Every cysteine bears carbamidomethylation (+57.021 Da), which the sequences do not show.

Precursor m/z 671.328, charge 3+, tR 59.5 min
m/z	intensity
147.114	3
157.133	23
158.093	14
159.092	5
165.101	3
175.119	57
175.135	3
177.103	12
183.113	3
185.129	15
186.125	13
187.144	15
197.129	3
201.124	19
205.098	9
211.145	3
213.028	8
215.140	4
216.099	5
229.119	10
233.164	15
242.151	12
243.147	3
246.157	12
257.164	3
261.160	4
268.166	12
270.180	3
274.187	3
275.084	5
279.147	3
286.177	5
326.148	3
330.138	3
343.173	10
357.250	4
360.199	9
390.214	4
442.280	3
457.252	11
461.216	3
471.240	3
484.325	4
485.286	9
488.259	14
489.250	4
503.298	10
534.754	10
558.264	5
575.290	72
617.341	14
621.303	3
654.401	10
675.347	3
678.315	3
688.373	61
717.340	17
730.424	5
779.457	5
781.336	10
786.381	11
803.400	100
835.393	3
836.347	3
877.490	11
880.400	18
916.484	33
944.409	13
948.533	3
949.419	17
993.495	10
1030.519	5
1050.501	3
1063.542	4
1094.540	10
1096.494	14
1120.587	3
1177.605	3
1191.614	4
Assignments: 175.119 is y1, 246.157 is y2, 360.199 is y3, 488.259 is y4, 575.290 is y5, 688.373 is y6, 803.400 is y7, 916.484 is y8, 1063.542 is y9, 1120.587 is y10, 1177.605 is y11, 205.098 is b2, 390.214 is b4, 503.298 is b5, 675.347 is b7, 949.419 is b10, 1096.494 is b11, 158.093 is y1-NH3, 343.173 is y3-NH3, 558.264 is y5-NH3, 279.147 is y5-H2O²⁺, 786.381 is y7-NH3, 485.286 is b5-H2O, 243.147 is b5-H2O²⁺, 177.103 is a2, 183.113 is internal-IS-H2O, 186.125 is internal-GK, 201.124 is internal-IS, 216.099 is internal-SQ, 229.119 is internal-LN(+0.98), 233.164 is internal-FI-CO, 261.160 is internal-FI, 330.138 is internal-SQN
Peptide: FGGKLN(+0.98)GCGGFIDISQNAR
How sure: 65%
Measured neutral mass: 2010.962 Da

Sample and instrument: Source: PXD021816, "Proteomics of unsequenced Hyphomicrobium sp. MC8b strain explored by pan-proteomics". The sample material stems from Hyphomicrobium sp. MC8b. The sample: strain: MC8b; material: cells; medium: mineral minimal medium; time: exponential phase; genome: PRJEB40967. The digestion used trypsin. Recorded on Q Exactive HF.